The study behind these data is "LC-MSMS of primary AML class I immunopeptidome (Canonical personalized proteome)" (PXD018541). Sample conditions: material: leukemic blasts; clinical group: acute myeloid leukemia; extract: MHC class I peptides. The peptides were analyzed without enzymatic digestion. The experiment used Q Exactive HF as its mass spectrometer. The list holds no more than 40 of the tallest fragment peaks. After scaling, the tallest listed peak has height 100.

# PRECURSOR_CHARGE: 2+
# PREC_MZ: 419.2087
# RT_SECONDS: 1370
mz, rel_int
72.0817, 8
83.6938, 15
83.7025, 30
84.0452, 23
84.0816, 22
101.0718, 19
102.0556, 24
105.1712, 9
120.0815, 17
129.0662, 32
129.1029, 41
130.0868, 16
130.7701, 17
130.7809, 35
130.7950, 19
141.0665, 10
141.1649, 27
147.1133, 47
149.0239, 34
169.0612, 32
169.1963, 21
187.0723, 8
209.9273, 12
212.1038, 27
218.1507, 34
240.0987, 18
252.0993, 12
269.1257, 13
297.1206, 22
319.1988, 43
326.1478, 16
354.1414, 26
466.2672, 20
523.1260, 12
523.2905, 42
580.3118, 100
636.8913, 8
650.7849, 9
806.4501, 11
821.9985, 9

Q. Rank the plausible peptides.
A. EGAGGFTAK - secure, 99%

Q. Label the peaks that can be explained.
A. 84.0452 (E-H2O immonium) | 84.0816 (K-NH3 immonium) | 101.0718 (GA-CO internal) | 102.0556 (a1) | 120.0815 (F immonium) | 129.0662 (GA internal) | 129.1029 (y1-H2O) | 130.0868 (y1-NH3) | 147.1133 (y1) | 169.0612 (b2-H2O) | 187.0723 (b2) | 218.1507 (y2) | 240.0987 (b3-H2O) | 297.1206 (b4-H2O) | 319.1988 (y3) | 354.1414 (b5-H2O) | 466.2672 (y4) | 523.2905 (y5) | 580.3118 (y6)

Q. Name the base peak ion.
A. Peak m/z 580.3118 -> y6: the last 6 residues (GGFTAK), charge 1+.

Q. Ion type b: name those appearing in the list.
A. b2.

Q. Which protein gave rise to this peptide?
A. Microprocessor complex subunit DGCR8 (DGCR8, Q8WYQ5), residues 214 to 222.

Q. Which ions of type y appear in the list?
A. y1, y2, y3, y4, y5 and y6.